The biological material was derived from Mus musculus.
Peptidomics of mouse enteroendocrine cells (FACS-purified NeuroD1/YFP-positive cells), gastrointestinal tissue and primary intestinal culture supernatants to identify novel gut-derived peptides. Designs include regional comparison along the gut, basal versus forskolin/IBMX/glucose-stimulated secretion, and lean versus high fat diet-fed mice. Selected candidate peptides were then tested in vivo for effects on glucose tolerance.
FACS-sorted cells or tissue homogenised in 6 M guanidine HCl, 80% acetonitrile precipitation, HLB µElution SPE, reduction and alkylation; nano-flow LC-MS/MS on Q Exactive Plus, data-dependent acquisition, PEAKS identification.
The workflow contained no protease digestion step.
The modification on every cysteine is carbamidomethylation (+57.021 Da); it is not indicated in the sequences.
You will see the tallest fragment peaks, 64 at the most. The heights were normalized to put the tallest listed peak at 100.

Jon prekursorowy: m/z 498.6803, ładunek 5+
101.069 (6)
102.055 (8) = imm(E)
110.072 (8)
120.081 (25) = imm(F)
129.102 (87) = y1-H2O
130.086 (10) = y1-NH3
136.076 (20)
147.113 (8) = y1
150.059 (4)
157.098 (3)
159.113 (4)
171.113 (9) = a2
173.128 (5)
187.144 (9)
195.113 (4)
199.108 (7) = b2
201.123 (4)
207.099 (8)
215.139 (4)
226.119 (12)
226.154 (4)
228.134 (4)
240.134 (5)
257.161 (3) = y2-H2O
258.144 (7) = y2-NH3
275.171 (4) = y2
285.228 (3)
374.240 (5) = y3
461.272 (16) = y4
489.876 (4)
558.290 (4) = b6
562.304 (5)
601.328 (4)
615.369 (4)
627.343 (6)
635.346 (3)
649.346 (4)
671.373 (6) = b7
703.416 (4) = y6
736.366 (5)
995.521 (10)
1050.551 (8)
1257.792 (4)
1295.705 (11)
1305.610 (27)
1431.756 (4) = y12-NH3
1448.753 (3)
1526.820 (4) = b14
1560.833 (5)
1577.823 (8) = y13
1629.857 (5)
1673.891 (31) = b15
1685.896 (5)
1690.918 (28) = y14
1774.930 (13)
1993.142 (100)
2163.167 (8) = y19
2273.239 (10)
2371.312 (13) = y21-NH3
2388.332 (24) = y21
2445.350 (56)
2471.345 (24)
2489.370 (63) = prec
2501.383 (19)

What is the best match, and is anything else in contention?
TPKGSSLKIEERAEFLNKSVQK - 0.99